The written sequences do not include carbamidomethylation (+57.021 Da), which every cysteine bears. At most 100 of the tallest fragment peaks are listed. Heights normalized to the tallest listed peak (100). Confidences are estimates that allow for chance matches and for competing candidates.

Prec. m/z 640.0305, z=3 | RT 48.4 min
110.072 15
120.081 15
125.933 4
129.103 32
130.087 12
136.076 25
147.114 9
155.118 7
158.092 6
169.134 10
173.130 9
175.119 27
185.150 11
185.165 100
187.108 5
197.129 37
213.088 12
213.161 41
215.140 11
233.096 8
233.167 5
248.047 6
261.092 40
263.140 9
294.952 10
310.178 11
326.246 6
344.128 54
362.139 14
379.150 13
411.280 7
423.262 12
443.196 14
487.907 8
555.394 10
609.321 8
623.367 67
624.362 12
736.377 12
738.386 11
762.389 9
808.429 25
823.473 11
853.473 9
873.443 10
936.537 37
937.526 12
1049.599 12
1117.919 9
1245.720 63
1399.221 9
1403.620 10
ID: IVMETVPVLKAQADIYK
ID confidence: 99%
Calculated mass: 1917.0645 Da
Protein's organism: Homo sapiens
Fragment matches:
129.103 → y1-H2O
130.087 → y1-NH3
136.076 → immonium Y
147.114 → y1
169.134 → int VP-CO
185.165 → a2
197.129 → int VP
213.161 → b2
233.096 → int ME-CO
261.092 → int ME
310.178 → y2
344.128 → int MET-H2O
362.139 → int MET
423.262 → y3
609.321 → y5
623.367 → y11 2+
808.429 → y7
853.473 → y15 2+
1049.599 → y9
1245.720 → y11

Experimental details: This one is from Homo sapiens. Digestion was done with trypsin. Fragmentation used: HCD.